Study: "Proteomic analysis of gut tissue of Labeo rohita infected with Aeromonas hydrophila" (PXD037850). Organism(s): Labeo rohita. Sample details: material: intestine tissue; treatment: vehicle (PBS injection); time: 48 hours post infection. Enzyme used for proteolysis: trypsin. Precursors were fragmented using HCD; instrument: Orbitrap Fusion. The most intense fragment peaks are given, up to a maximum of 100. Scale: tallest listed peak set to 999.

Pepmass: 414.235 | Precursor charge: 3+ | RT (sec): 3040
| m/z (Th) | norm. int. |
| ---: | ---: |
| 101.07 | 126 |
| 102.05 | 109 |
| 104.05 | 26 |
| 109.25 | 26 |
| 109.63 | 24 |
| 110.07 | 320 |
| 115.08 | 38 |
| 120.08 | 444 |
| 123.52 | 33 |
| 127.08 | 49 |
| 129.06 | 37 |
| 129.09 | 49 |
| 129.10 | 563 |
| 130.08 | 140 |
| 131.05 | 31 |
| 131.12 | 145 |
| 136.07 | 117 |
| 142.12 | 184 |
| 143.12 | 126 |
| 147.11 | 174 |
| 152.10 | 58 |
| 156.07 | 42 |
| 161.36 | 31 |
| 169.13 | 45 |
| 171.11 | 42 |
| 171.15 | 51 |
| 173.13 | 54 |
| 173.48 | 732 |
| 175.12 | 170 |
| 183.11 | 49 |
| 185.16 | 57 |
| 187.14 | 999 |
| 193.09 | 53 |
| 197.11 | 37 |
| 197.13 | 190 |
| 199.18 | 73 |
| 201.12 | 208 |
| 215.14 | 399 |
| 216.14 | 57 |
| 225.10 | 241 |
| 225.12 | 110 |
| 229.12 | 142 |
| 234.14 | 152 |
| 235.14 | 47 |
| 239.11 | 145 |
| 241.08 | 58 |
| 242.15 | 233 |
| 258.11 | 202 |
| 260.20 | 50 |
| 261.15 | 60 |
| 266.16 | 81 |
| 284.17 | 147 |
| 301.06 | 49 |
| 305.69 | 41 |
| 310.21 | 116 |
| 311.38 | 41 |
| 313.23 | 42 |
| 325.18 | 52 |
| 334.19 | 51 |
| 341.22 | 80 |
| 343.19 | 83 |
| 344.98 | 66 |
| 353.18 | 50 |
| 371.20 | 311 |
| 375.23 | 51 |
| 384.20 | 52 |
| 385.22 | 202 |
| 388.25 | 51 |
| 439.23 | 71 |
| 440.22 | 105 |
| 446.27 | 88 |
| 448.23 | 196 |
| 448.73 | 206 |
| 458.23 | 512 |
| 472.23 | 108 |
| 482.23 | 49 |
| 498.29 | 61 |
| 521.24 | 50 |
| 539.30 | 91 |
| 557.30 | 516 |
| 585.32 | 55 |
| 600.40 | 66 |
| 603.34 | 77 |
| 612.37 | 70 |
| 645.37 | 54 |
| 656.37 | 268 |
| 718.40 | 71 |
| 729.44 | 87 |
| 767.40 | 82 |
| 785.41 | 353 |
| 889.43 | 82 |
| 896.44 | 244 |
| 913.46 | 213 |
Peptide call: ITLQEVVSHSK (99%)
Modified residues: none; Theoretical neutral mass: 1239.6823 Da; Share of listed intensity explained: 59%; Bond coverage: 9 of 10; Order not shown by the fragments: I1-T2
Ions assigned:
imm(Q) 101.07
imm(E) 102.05
imm(H) 110.07
y1-H2O 129.10
y1-NH3 130.08
y1 147.11
a2 187.14
b2-H2O 197.13
int EV-CO 201.12
b2 215.14
int SH 225.10
int EV 229.12
y2 234.14
int LQ 242.15
int QE 258.11
b3-H2O 310.21
int TLQ-H2O 325.18
int TLQ 343.19
y3 371.20
y7-H2O++ 384.20
y4-H2O 440.22
y8-H2O++ 448.23
y8-NH3++ 448.73
y4 458.23
int TLQE 472.23
y5 557.30
b5 585.32
y6 656.37
y7-H2O 767.40
y7 785.41
y8-NH3 896.44
y8 913.46